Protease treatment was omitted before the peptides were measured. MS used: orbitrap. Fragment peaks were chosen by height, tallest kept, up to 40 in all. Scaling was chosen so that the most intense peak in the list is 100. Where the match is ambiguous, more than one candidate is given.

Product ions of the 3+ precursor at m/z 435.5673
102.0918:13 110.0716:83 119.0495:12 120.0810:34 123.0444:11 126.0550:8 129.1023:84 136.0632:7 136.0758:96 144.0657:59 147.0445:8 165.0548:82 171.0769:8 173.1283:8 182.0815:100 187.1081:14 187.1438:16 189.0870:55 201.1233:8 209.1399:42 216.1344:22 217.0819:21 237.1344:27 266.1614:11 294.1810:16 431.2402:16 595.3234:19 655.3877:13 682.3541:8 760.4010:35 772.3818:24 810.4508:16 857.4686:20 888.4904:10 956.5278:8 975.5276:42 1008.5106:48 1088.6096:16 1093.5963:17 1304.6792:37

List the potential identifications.
- DTISKSELHKF | 99%

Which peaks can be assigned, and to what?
[(110.0716, "Imm-H"), (120.0810, "Imm-F"), (189.0870, "a2"), (217.0819, "b2"), (294.1810, "y2"), (431.2402, "y3"), (760.4010, "y6"), (888.4904, "y7"), (975.5276, "y8"), (1088.6096, "y9"), (1304.6792, "prec")]

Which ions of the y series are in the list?
y2, y3, y6, y7, y8 and y9.